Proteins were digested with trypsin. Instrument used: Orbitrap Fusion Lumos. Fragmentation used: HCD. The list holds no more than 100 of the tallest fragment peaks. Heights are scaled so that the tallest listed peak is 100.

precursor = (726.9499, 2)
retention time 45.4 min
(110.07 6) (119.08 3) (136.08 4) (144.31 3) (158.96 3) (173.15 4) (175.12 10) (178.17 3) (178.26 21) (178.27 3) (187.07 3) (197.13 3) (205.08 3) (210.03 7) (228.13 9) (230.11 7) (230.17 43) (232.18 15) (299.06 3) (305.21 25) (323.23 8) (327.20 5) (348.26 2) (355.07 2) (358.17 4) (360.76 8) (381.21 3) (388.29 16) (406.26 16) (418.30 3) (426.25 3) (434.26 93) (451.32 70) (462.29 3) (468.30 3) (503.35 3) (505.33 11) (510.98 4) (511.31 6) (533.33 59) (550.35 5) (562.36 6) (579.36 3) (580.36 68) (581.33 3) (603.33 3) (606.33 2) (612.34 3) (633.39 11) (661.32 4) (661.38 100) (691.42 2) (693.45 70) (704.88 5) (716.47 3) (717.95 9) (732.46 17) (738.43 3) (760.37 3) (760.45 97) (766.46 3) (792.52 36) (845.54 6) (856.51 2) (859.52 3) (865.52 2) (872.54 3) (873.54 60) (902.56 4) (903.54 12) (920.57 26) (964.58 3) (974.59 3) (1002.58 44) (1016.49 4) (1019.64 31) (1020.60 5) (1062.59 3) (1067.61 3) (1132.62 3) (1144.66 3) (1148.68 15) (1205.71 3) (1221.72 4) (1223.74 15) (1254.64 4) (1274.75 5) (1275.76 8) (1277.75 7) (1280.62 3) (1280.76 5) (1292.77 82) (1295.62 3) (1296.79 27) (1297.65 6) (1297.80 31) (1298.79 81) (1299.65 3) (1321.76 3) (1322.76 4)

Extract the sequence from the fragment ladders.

The 2+ precursor at m/z 726.9499 corresponds to a neutral mass of 1451.885 Da.

In the y series, reading runs from the C-terminus and begins at water plus a proton (19.018):
y1 451.32: +432.30 = K(+304.21)
y2 580.36: +129.04 = E
y3 693.45: +113.09 = L/I
y4 792.52: +99.07 = V
y5 920.57: +128.05 = Q
y6 1019.64: +99.07 = V
End of the y ladder to MH+: 433.25 = E with the terminal +304.21

b ladder, starting at 1.007 for a proton, read from the N-terminus:
b1 434.26: +433.25 = E with the terminal +304.21
b2 533.33: +99.07 = V
b3 661.38: +128.05 = Q
b4 760.45: +99.07 = V
b5 873.54: +113.09 = L/I
b6 1002.58: +129.04 = E
What is left from the last b ion to MH+ less water: 432.30 = K(+304.21)

Peptide: [TMTpro]-EVQVIEK[TMTpro] | calculated mass: 1451.884 Da. The ladders do not distinguish L from I.

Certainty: 0.98
Marked peaks: 451.32: y1, 580.36: y2, 693.45: y3, 792.52: y4, 920.57: y5, 1019.64: y6, 434.26: b1, 533.33: b2, 661.38: b3, 760.45: b4, 873.54: b5, 1002.58: b6, 562.36: y2-H2O, 902.56: y5-H2O, 903.54: y5-NH3, 856.51: b5-NH3, 406.26: a1, 505.33: a2, 633.39: a3, 732.46: a4, 845.54: a5, 974.59: a6, 717.95: precursor-H2O^2+, 228.13: int VQ, 327.20: int VQV, 305.21: whole tag